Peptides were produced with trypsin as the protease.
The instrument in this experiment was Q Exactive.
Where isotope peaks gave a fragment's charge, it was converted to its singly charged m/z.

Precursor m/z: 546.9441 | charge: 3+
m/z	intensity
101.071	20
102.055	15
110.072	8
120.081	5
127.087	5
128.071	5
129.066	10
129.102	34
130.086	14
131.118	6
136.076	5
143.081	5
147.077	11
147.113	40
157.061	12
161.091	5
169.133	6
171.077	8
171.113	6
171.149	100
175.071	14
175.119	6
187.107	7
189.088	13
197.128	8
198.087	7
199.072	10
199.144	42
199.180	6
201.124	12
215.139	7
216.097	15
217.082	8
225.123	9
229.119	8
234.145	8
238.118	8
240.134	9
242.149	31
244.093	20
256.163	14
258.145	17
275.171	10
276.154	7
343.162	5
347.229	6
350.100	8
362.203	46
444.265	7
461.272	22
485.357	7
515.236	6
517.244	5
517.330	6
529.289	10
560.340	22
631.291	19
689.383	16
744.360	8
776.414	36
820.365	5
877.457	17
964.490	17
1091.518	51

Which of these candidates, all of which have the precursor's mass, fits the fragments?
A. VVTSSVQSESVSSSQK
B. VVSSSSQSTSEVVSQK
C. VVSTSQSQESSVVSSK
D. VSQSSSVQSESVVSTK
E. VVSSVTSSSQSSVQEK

Candidate B, VVSSSSQSTSEVVSQK.

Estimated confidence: firm
Peak labels: 147.11 y1 +K, 275.17 y2 +Q, 362.20 y3 +S, 461.27 y4 +V, 560.34 y5 +V, 689.38 y6 +E, 776.41 y7 +S, 877.46 y8 +T, 964.49 y9 +S, 199.14 b2 +VV, 129.10 y1-H2O, 130.09 y1-NH3, 258.15 y2-NH3, 171.15 a2, 147.08 internal SS-CO, 157.06 internal SS-H2O, 161.09 internal ST-CO, 171.08 internal ST-H2O, 175.07 internal SS, 187.11 internal VS, 189.09 internal ST, 198.09 internal SQ-H2O, 199.07 internal SE-H2O, 201.12 internal EV-CO, 216.10 internal SQ, 217.08 internal SE, 229.12 internal EV, 101.07 Imm-Q, 102.06 Imm-E